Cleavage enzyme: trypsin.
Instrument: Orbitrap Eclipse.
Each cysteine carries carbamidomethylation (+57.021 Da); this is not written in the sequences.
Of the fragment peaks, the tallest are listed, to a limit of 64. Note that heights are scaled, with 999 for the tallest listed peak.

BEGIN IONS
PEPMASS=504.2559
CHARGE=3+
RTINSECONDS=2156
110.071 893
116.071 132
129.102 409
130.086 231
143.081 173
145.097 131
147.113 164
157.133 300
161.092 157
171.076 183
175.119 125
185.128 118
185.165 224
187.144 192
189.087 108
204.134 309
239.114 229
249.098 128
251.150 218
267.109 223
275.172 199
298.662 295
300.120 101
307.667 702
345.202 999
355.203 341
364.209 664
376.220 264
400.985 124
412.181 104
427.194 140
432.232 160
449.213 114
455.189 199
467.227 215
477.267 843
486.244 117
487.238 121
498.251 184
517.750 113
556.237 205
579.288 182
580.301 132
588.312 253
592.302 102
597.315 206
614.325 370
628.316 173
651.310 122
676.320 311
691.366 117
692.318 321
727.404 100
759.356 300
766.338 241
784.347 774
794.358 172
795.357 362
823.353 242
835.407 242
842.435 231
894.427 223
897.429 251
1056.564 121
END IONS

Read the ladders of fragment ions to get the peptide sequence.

The uncharged mass of the precursor at m/z 504.2559 (3+) is 1509.746 Da.

y ions read from the C-terminal end; the starting point is water plus a proton (19.018):
y1 147.113: +128.095 = K
y2 204.134: +57.021 = G
y3 275.172: +71.038 = A
y4 376.220: +101.048 = T
y5 477.267: +101.047 = T
y6 614.325: +137.058 = H
y7 727.404: +113.079 = L/I
y8 842.435: +115.031 = D
y10 1056.564: +214.129 = a gap, perhaps L/I + T
From the last y ion to the intact peptide (MH+): 454.19 = an open gap

Series: b; read from: N-terminus; start: a proton (1.007):
b2 189.087: +188.080 = a gap, perhaps G + M, or S + T
b4 455.189: +266.102 = a gap, perhaps E + H
b5 556.237: +101.048 = T
b7 784.347: +228.110 = a gap, perhaps D + L/I, or E + V, or M + P
b8 897.429: +113.082 = L/I

Given the precursor mass, the b ion at 556.237 and the y ion at 842.435 break bonds that are 113.09 apart: L/I

Reading, N- to C-terminus: <gap 188.080><gap 266.102>TLDLHTTAGK (unresolved stretches are given as masses). L is written for L/I.

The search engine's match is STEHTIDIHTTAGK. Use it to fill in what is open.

188.080 Da is ST, whose residues add up to 188.080.
266.102 Da is EH, whose residues add up to 266.102.
Its calculated mass is 1509.742 Da, and the precursor gives 1509.746.

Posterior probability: 99%
Marked peaks: immonium H 110.071; y(1)-H2O 129.102; y(1)-NH3 130.086; y(1) 147.113; a(2) 161.092; b(2)-H2O 171.076; b(2) 189.087; y(2) 204.134; internal HT 239.114; internal EH-H2O 249.098; internal IH 251.150; internal EH 267.109; y(3) 275.172; y(6)-H2O^2+ 298.662; b(3)-H2O 300.120; y(6)^2+ 307.667; y(7)-H2O^2+ 355.203; y(7)^2+ 364.209; y(4) 376.220; a(4) 427.194; b(4) 455.189; internal HTID 467.227; y(5) 477.267; prec-H2O^3+ 498.251; b(9)^2+ 517.750; b(5) 556.237; y(11)-H2O^2+ 588.312; y(11)^2+ 597.315; y(6) 614.325; b(6)-H2O 651.310; y(7) 727.404; b(7)-H2O 766.338; b(7) 784.347; y(8) 842.435; b(8) 897.429; y(10) 1056.564